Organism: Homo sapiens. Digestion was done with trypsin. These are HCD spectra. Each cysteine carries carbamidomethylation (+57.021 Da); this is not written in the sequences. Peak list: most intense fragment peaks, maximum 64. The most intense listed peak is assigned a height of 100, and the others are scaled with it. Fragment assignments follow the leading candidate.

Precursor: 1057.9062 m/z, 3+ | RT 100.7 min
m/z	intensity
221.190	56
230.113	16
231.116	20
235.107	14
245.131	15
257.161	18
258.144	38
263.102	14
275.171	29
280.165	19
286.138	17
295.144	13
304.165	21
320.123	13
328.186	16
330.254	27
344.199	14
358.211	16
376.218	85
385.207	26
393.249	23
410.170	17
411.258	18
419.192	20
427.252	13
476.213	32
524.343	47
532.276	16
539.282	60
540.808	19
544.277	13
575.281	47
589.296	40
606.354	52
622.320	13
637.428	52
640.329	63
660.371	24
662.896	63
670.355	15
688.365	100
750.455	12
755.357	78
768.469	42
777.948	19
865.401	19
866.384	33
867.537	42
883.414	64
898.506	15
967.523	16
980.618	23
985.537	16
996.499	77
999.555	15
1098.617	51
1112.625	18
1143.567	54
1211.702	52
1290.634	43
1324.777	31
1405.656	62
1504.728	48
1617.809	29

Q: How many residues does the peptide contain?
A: Residue count: 28.

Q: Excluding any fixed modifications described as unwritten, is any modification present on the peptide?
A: No, none to report.

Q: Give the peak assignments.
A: 230.113 (int TQ); 231.116 (int MV); 235.107 (int DF-CO); 245.131 (int IM); 257.161 (y2-H2O); 258.144 (y2-NH3); 263.102 (int DF); 275.171 (y2); 286.138 (int IGD); 295.144 (int FF); 304.165 (int FGV); 320.123 (int GDF); 328.186 (int LVD); 344.199 (int IMV); 358.211 (y3-H2O); 376.218 (y3); 385.207 (b4); 410.170 (int DFF); 411.258 (int PISI); 419.192 (int DFGV); 427.252 (int VLVD); 524.343 (int PISIL); 532.276 (b5); 539.282 (y4); 589.296 (b6); 622.320 (y5-H2O); 637.428 (int PISILI); 640.329 (y5); 660.371 (a7); 670.355 (b7-H2O); 688.365 (b7); 755.357 (y6); 865.401 (y7-H2O); 866.384 (y7-NH3); 883.414 (y7); 898.506 (b9); 967.523 (b10-H2O); 985.537 (b10); 996.499 (y8); 1098.617 (b11); 1143.567 (y9); 1211.702 (b12); 1290.634 (y10); 1324.777 (b13); 1405.656 (y11); 1504.728 (y12); 1617.809 (y13)

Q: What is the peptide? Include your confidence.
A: VIGDFGVPISILIMVLVDFFIQDTYTQK
ID confidence: confident, 99%

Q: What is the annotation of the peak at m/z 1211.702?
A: Peak at m/z 1211.702, assigned b12: the first 12 residues (VIGDFGVPISIL), charge 1+.

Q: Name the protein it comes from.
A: Band 3 anion transport protein (SLC4A1, P02730), residues 604 to 631.

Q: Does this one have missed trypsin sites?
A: None were missed.

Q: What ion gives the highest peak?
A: The identity of the m/z 688.365 peak is b7: the first 7 residues (VIGDFGV), charge 1+.